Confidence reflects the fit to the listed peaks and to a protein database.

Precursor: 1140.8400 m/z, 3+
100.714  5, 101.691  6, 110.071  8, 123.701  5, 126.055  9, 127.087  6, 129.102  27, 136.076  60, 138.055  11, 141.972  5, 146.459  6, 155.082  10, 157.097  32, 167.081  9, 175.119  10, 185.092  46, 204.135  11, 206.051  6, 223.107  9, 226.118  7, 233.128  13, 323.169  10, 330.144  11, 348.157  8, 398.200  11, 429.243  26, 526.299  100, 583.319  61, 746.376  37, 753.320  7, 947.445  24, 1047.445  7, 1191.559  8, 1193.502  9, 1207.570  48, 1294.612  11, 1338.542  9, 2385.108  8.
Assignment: PSYGSGYQSHQGQQQSYNQSPYSNYGPPQGK with an M+1 precursor
Estimated probability: 0.90
Chemical formula: C148H207N43O52 | Calculated monoisotopic mass: 3418.4875 Da | Protein match: Interleukin enhancer-binding factor 3 (ILF3, Q12906) | Residues: 743-773 | Protein's organism: Homo sapiens | Neutral mass: 3419.498 Da (M+1 peak) | Residues the ladder does not order: P1-S2, G4-Q14, Q15-Q19, P21-Y22, S23-N24, P28-Q29, G30-K31
Fragment annotation:
100.714  5 ?, 101.691  6 ?, 110.071  8 immonium H, 123.701  5 ?, 126.055  9 ?, 127.087  6 GP-28 internal, 129.102  27 y1-18, 136.076  60 immonium Y, 138.055  11 ?, 141.972  5 ?, 146.459  6 ?, 155.082  10 GP internal, 157.097  32 a2, 167.081  9 b2-18, 175.119  10 ?, 185.092  46 b2, 204.135  11 y2, 206.051  6 ?, 223.107  9 ?, 226.118  7 PQ internal, 233.128  13 ?, 323.169  10 PPQ internal, 330.144  11 b3-18, 348.157  8 b3, 398.200  11 ?, 429.243  26 y4, 526.299  100 y5, 583.319  61 y6, 746.376  37 y7, 753.320  7 b14^2, 947.445  24 y9, 1047.445  7 ?, 1191.559  8 ?, 1193.502  9 ?, 1207.570  48 y11, 1294.612  11 y12, 1338.542  9 ?, 2385.108  8 ?.

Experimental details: The sample is from Homo sapiens. Recorded for this sample: material: primary fibroblasts; treatment: untreated control; extract: nuclear protein fraction; method: LC-MS/MS Q Exactive, data-dependent, label-free. The enzyme used for digestion was trypsin. Fragment ions were generated by HCD.